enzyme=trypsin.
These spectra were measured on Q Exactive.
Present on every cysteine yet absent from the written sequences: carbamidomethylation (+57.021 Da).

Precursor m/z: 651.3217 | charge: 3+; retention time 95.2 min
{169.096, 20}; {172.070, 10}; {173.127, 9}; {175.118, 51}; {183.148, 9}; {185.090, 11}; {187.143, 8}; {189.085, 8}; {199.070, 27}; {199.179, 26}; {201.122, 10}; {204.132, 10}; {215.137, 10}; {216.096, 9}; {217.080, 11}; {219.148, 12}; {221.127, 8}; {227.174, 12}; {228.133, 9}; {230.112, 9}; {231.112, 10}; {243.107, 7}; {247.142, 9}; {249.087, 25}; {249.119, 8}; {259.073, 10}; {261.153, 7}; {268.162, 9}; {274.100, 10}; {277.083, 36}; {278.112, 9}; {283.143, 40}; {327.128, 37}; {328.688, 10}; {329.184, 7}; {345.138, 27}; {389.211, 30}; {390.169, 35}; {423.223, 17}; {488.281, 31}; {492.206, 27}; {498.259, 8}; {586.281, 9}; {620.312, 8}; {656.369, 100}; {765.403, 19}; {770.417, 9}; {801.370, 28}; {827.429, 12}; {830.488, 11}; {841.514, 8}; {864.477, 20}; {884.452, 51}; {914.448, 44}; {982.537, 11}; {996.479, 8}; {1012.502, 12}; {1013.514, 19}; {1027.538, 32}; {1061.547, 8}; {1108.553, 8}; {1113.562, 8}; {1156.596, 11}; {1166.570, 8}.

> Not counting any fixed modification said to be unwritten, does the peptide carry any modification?
None.

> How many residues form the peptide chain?
The peptide has 18 residues.

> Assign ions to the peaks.
| m/z | ion |
|---|---|
| 175.118 | y1 +R |
| 389.211 | y3 +VD |
| 488.281 | y4 +V |
| 656.369 | y6 +PA |
| 328.688 | y6++ |
| 770.417 | y7 +N |
| 827.429 | y8 +G |
| 884.452 | y9 +G |
| 1012.502 | y10 +Q |
| 1113.562 | y11 +T |
| 217.080 | b2 +DT |
| 345.138 | b3 +Q |
| 492.206 | b4 +F |
| 199.070 | b2-H2O |
| 327.128 | b3-H2O |
| 189.085 | a2 |
| 243.107 | int(QGG) |
| 268.162 | int(PAV) |

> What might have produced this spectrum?
- DTQFVFTTQGGNPAVVDR (0.99)

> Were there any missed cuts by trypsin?
No site was missed.

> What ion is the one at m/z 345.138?
At m/z 345.138: b3, corresponding to the first 3 residues (DTQ), charge 1+.